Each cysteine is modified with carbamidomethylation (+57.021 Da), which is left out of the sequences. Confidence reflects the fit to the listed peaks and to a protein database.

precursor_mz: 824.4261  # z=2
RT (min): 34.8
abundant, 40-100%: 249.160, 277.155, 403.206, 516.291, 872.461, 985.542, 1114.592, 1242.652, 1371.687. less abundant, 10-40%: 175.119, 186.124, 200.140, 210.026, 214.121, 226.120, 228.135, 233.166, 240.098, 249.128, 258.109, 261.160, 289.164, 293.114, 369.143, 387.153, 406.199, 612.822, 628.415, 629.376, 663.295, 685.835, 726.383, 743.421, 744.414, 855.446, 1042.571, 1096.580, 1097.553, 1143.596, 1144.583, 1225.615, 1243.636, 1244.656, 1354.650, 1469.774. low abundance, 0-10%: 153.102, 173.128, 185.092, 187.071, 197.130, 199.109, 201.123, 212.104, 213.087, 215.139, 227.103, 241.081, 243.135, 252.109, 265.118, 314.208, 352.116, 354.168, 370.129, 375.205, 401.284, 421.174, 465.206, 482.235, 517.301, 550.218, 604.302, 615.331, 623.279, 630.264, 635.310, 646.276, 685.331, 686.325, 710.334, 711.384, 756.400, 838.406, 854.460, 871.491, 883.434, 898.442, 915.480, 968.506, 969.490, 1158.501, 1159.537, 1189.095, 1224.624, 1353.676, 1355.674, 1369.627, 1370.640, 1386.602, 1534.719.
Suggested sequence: LYEQEIENILNNR - high, 99%
Mods: none | Chemical formula: C71H114N20O25 | Calculated monoisotopic mass: 1646.8264 Da | Cleavages seen: 11 of 12 | Order taken from the database: L1-Y2
Annotation:
y1: 175.119
y2: 289.164
y3: 403.206
y4: 516.291
y5: 629.376
y6: 743.421
y7: 872.461
y8: 985.542
y9: 1114.592
y10: 1242.652
y11: 1371.687
b2: 277.155
b3: 406.199
b5: 663.295
y6-NH3: 726.383
y7-H2O: 854.460
y7-NH3: 855.446
y8-NH3: 968.506
y9-H2O: 1096.580
y9-NH3: 1097.553
y10-H2O: 1224.624
y10-NH3: 1225.615
y10-H2O²⁺: 612.822
y11-H2O: 1353.676
y11-NH3: 1354.650
b5-NH3: 646.276
a2: 249.160
a5: 635.310
internal NI-CO: 200.140
internal EI-CO: 215.139
internal NI: 228.135
internal EQ-H2O: 240.098
internal EI: 243.135
internal EQ: 258.109
internal YE-CO: 265.118
internal YE: 293.114
internal EQE-H2O: 369.143
internal EQE: 387.153
internal YEQ: 421.174
internal YEQE: 550.218

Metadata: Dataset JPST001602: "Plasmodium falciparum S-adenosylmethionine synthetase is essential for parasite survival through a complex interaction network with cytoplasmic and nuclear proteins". Experimental condition: organism: Plasmodium falciparum; strain: NF54; extract: streptavidin pull-down of biotinylated proteins; method: nanoLC-MS/MS Orbitrap Exploris 480 DDA positive mode. Digestion protease: trypsin. Peptide fragmentation: HCD.